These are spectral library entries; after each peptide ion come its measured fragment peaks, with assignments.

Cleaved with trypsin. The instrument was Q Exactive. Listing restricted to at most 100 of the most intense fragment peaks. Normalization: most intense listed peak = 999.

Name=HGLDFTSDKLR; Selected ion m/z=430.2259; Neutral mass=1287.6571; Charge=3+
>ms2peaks
120.081, 999 [Imm-F]
122.071, 35
127.087, 13
129.102, 438
130.065, 28
130.086, 39
136.076, 95
138.066, 38
143.118, 193 [int(GL-CO)]
147.113, 33
149.045, 34
150.066, 27
156.113, 15
157.061, 36
158.092, 55 [y1-NH3]
161.092, 14 [int(TS-CO)]
167.056, 51
167.093, 64 [a2]
171.076, 39 [int(TS-H2O)]
171.112, 92 [int(GL)]
171.149, 17
175.119, 488 [y1]
176.106, 30
183.112, 26
183.149, 25
185.165, 45
186.090, 30
187.144, 49
189.087, 17 [int(TS)]
195.088, 345 [b2]
197.129, 13
199.180, 40
200.138, 58 [y3-NH3++]
201.124, 64 [int(LD-CO)]
208.653, 40 [y3++]
208.953, 207
209.092, 26
210.950, 88
215.138, 28
221.129, 35
226.118, 74
227.174, 28
229.117, 60 [int(LD)]
235.107, 79 [int(DF-CO)]
240.134, 31
244.129, 51 [int(DK)]
251.150, 13
263.104, 27 [int(DF)]
266.165, 34 [y4++]
271.176, 42 [y2-NH3]
286.139, 103 [int(GLD)]
288.169, 14
288.203, 269 [y2]
290.161, 159 [b3-H2O]
308.172, 171 [b3]
309.681, 64 [y5++]
313.153, 58
318.149, 15
320.918, 15
327.156, 56 [b6-H2O++]
331.164, 16
339.204, 15
342.020, 25
344.976, 31
351.204, 16 [y6-H2O++]
359.028, 97
360.029, 308
360.205, 39 [y6++]
361.026, 165
399.271, 50 [y3-NH3]
405.186, 66 [b4-H2O]
416.298, 620 [y3]
423.198, 998 [b4]
426.232, 16
433.738, 32 [y7++]
444.243, 32 [int(SDKL)]
457.183, 35
514.303, 47 [y4-NH3]
524.260, 15
525.250, 34
531.325, 292 [y4]
532.252, 20
542.272, 199 [a5]
552.255, 31 [b5-H2O]
570.267, 305 [b5]
583.312, 29
600.347, 67 [y5-H2O]
601.335, 72 [y5-NH3]
618.357, 565 [y5]
651.354, 60
653.302, 50 [b6-H2O]
675.382, 16
683.380, 16
701.393, 36 [y6-H2O]
702.372, 38 [y6-NH3]
719.404, 198 [y6]
746.382, 44
866.471, 41 [y7]
964.478, 14 [y8-NH3]
981.503, 47 [y8]
Estimated probability: 0.99

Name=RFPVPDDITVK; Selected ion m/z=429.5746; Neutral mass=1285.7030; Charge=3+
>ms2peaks
120.081, 41 [Imm-F]
129.102, 58 [y1-H2O]
130.087, 97 [y1-NH3]
133.086, 39
133.102, 29
136.076, 32
138.594, 42
140.107, 28
147.113, 95 [y1]
156.102, 53
157.109, 46
157.134, 84
160.043, 233
160.076, 54
161.096, 37
167.056, 101
168.139, 40
170.118, 91
171.149, 47
184.134, 36
185.093, 28
185.138, 49
187.121, 95
189.092, 66
191.107, 39
196.134, 78
198.067, 59
201.122, 66 [b3++]
207.102, 69
208.134, 38
208.953, 165
210.110, 28
210.148, 35
213.087, 58
219.102, 43
224.129, 58
225.160, 42
230.002, 106
230.118, 216
246.182, 32 [y2]
248.013, 35
259.155, 40
276.183, 167 [a2]
284.148, 29
284.242, 35
287.200, 32
294.181, 65 [int(PVP)]
304.177, 999 [b2]
313.181, 98
316.136, 39
317.184, 47
328.114, 249 [int(PDD)]
330.206, 224 [y3-NH3]
331.190, 329
334.088, 28
339.219, 30
340.129, 59
341.018, 38
341.137, 29
341.175, 47
347.231, 105 [y3]
348.217, 658
348.257, 39
349.204, 96
350.891, 28
351.118, 60
352.042, 55
356.125, 74
356.243, 30
358.202, 122
359.028, 456
359.183, 144
365.243, 37
366.227, 252
368.904, 100
372.155, 45
373.122, 96
376.212, 323
377.194, 130
393.236, 28
394.222, 466
401.235, 29 [b3]
411.115, 30
411.183, 141
411.248, 255
412.222, 42
412.268, 51
412.308, 50
413.202, 84
413.249, 68
427.183, 65 [int(VPDD)]
441.199, 55 [int(PDDI)]
460.313, 45 [y4]
472.302, 238 [a4]
500.297, 117 [b4]
524.239, 87 [int(PVPDD)]
542.248, 58 [int(PDDIT)]
575.341, 51 [y5]
690.370, 67 [y6]
787.421, 122 [y7]
Estimated probability: 0.99

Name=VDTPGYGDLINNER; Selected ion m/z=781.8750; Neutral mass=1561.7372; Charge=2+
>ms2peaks
120.081, 397
127.087, 162 [int(PG-CO)]
129.066, 89
129.102, 927
130.050, 103
136.076, 887 [Imm-Y]
141.102, 121
143.118, 103
147.077, 96
147.113, 90
155.082, 664 [int(PG)]
157.134, 156
158.092, 82 [y1-NH3]
159.077, 86
159.092, 94
166.052, 96
167.081, 125
169.097, 317
169.133, 109
171.077, 95
171.113, 233 [int(TP-CO)]
173.093, 75
173.129, 132
175.119, 559 [y1]
181.097, 143 [int(TP-H2O)]
183.113, 102
183.149, 82
185.092, 106
185.128, 90
187.071, 77
187.108, 267 [a2]
187.144, 135
193.098, 101 [int(GY-CO)]
197.129, 165
199.073, 73 [int(DT-H2O)]
199.108, 277 [int(TP)]
200.139, 134 [int(IN-CO)]
201.088, 120
201.123, 164 [int(DL-CO)]
212.103, 86
213.087, 102
215.103, 631 [b2]
215.138, 219
216.099, 70 [int(NE-CO)]
217.082, 190 [int(DT)]
217.137, 269
221.091, 110 [int(GY)]
226.119, 162
227.102, 153
228.134, 90 [int(IN)]
229.118, 114 [int(DL)]
230.077, 71
235.143, 81
238.119, 221 [int(TPG-H2O)]
240.134, 180
242.149, 73
243.135, 83
244.092, 119 [int(NE)]
244.130, 106
245.074, 69
249.160, 103
254.114, 68
256.129, 123 [int(TPG)]
258.108, 78
272.124, 81
286.140, 82 [int(GDL)]
290.149, 87
298.139, 92 [b3-H2O]
301.152, 66
304.163, 98 [y2]
312.156, 80
316.151, 194 [b3]
318.145, 209 [int(PGY)]
336.118, 102 [int(YGD)]
361.683, 72
375.167, 118 [int(PGYG)]
388.183, 151
391.200, 83
401.177, 87 [y3-NH3]
418.207, 151 [y3]
444.187, 217
472.177, 80
490.192, 318 [int(PGYGD)]
515.220, 157 [y4-NH3]
532.248, 598 [y4]
603.274, 82 [int(PGYGDL)]
615.292, 87
624.305, 387 [y11++]
645.331, 488 [y5]
758.416, 928 [y6]
873.444, 284 [y7]
904.455, 89
913.444, 84 [y8-NH3]
930.464, 999 [y8]
1093.528, 472 [y9]
1136.568, 66
1147.590, 105
1150.549, 703 [y10]
1207.604, 73
1247.601, 447 [y11]
Estimated probability: 0.99

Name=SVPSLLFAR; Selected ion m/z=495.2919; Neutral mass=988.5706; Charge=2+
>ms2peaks
112.076, 211
120.081, 124 [Imm-F]
128.070, 59
129.102, 109
136.076, 217
157.097, 108 [int(PS-CO)]
159.113, 628 [a2]
167.082, 88 [int(PS-H2O)]
175.118, 100 [y1]
185.092, 235 [int(PS)]
187.107, 66 [b2]
195.112, 65
235.107, 87
280.165, 62 [int(PSL-H2O)]
298.175, 90 [int(PSL)]
393.224, 216 [y3]
402.241, 290 [y7++]
458.288, 470
486.234, 74
506.309, 398 [y4]
594.282, 72
619.391, 416 [y5]
706.424, 999 [y6]
803.478, 695 [y7]
Estimated probability: 0.99

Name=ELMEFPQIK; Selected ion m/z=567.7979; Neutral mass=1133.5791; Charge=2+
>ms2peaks
120.081, 400 [Imm-F]
129.066, 105
129.102, 694 [y1-H2O]
130.050, 105
130.087, 98 [y1-NH3]
132.102, 57
133.061, 56
136.076, 248
141.066, 87
146.064, 108
147.113, 151 [y1]
148.060, 217
155.081, 52
157.134, 151
159.076, 77
159.092, 183
169.097, 50
169.134, 109
170.118, 65
173.128, 57
174.058, 121
175.119, 78
183.149, 327
185.056, 61
185.128, 94
185.165, 180
186.123, 152
187.072, 63
195.112, 70
197.129, 399
198.123, 69
199.108, 72
201.124, 168
202.083, 77
203.066, 121
211.144, 326
213.087, 77
213.160, 98
215.139, 999 [a2]
217.080, 64
217.135, 106
220.094, 60
225.123, 160 [b2-H2O]
226.119, 826
227.066, 46
227.099, 54
227.125, 57
229.118, 64
233.095, 122
240.135, 59
242.186, 72 [y2-H2O]
243.134, 382 [b2]
244.093, 85
244.128, 89
245.077, 47
247.129, 79
249.124, 46
260.197, 236 [y2]
261.090, 394
268.168, 49
277.119, 55
289.085, 191
300.157, 50
311.209, 68
322.177, 80
326.208, 73
332.126, 59
333.193, 53
339.203, 326 [int(PQI)]
340.185, 107
355.171, 56
356.164, 223 [b3-H2O]
357.215, 67
360.122, 178
370.246, 73 [y3-H2O]
371.231, 134 [y3-NH3]
373.135, 59
373.186, 128 [int(FPQ)]
388.252, 64 [y3]
408.159, 50 [int(MEF)]
450.272, 50
458.278, 46
459.226, 78
478.303, 48
485.308, 937 [y4]
486.318, 169
520.830, 181
557.307, 52
614.367, 75
630.354, 50
632.377, 328 [y5]
674.278, 52
687.377, 213
700.349, 67
701.344, 60
743.408, 118 [y6-H2O]
761.417, 150 [y6]
786.449, 51
799.416, 71
892.462, 109 [y7]
Estimated probability: 0.99